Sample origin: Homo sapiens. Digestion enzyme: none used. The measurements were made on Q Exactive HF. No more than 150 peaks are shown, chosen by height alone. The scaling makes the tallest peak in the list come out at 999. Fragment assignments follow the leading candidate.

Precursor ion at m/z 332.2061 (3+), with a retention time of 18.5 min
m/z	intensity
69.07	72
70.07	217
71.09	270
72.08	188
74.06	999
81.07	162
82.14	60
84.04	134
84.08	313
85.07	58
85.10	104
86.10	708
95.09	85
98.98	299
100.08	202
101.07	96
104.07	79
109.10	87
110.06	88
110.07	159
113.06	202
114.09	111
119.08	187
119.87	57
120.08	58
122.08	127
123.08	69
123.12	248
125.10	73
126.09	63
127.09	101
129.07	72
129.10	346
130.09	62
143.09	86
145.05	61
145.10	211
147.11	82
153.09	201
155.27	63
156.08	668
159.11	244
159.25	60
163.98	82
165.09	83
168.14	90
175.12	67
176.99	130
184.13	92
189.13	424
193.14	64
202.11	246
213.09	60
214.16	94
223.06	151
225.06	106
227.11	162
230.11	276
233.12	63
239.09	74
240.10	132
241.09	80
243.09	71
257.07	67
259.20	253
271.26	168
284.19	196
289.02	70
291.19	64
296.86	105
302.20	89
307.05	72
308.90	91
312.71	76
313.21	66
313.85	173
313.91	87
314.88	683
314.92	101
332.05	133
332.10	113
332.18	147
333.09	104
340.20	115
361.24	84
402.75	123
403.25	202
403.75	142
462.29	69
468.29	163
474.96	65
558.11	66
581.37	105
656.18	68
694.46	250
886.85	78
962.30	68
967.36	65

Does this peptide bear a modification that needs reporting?
The answer is no.

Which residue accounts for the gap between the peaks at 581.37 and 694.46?
A residue mass of 113.08, that of leucine or isoleucine (L/I), matches the observed gap of 113.09.

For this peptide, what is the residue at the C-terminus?
H (histidine).

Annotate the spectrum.
mz,ion
74.06,imm(T)
84.04,imm(Q-17)
84.08,imm(K-17)
86.10,imm(L/I)
101.07,imm(Q)
110.07,imm(H)
145.10,a2
156.08,y1
227.11,y2
291.19,y5(2+)
340.20,y3
403.25,y7-17(2+)
403.75,y7-17(2+) isotope
462.29,y8(2+)
468.29,y4
581.37,y5
694.46,y6

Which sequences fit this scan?
1. ATQLLKLAH - 99%

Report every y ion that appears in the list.
y1, y2, y3, y4, y5, y6 and y8.

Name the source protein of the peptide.
Large ribosomal subunit protein eL8 (RPL7A, P62424), residues 92 to 100.